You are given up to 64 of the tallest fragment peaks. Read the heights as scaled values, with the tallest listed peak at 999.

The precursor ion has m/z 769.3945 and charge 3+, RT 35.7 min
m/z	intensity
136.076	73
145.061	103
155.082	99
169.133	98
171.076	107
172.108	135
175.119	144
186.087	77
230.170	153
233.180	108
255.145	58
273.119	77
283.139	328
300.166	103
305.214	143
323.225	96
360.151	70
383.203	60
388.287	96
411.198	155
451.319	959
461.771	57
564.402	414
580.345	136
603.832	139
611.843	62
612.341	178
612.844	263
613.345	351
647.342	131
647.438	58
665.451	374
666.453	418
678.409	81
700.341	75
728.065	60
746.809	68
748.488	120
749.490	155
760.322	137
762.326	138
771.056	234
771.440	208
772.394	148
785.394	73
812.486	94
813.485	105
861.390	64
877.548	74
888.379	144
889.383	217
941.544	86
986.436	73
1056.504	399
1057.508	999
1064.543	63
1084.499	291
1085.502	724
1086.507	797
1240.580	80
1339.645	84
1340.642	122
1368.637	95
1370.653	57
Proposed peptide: SGQSEDRQPVPGQQM[+15.9949]TLK[+304.2071]
Assignment confidence: 75%
Next best: SGQSEDRQPVP[+15.9949]GQQMTLK[+304.2071] 20%
Species: Homo sapiens; Observed mass: 2305.162 Da
Peak assignments for the leading candidate:
451.319 y1
564.402 y2
665.451 y3
812.486 y4
611.843 y8 2+
145.061 b2
273.119 b3
360.151 b4
760.322 b7
888.379 b8
1084.499 b10
647.438 y3-H2O
748.488 y4-CH4SO
461.771 y5-H2O 2+
1056.504 a10
283.139 internal PGQ
411.198 internal PGQQ
305.214 whole tag

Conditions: The sample comes from Homo sapiens. Digest: trypsin. These are HCD spectra acquired on Orbitrap Exploris 480.